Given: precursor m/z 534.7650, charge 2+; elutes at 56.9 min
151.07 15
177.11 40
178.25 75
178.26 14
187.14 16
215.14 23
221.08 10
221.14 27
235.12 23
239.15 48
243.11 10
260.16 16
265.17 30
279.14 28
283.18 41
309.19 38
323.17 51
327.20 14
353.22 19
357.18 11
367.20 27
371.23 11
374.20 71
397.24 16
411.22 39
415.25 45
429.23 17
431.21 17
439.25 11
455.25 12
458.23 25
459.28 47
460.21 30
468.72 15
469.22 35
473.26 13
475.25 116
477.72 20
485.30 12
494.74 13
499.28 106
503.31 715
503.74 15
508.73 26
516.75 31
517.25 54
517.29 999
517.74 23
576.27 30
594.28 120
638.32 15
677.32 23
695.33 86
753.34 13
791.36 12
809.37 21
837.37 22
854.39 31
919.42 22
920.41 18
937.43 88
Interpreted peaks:
* 187.14 = a2
* 215.14 = b2
* 260.16 = y2
* 357.18 = y3-NH3
* 374.20 = y3
* 431.21 = b4
* 458.23 = y4-NH3
* 475.25 = y4
* 576.27 = b5-H2O
* 594.28 = b5
* 638.32 = y5
* 677.32 = b6-H2O
* 695.33 = b6
* 753.34 = y6
* 791.36 = b7-H2O
* 809.37 = b7
* 837.37 = y7-NH3
* 854.39 = y7
* 919.42 = b8-H2O
* 920.41 = b8-NH3
* 937.43 = b8
Peptide: TLTDYTNQL - 0.99
Chemical formula: C46H73N11O18 | Monoisotopic mass: 1067.5135 Da | Precursor mass error: +1.8 ppm | Share of listed intensity explained: 22% | Backbone bonds with an ion: 7 of 8 | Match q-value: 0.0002 | Source protein: DCC-interacting protein 13-beta (APPL2, Q8NEU8) | Residues: 32-40 | Organism: Homo sapiens | Neutral mass: 1067.515 Da | Order not shown by the fragments: T1-L2

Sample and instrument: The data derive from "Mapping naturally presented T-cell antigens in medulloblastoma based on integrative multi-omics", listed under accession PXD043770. The sample material stems from Homo sapiens. Experimental condition: material: brain tumor tissue; clinical group: medulloblastoma; extract: HLA class I immunoprecipitation (W6/32). Digestion: none; peptides measured without protease treatment. The spectra come from Orbitrap Fusion Lumos, and fragmentation was by CID.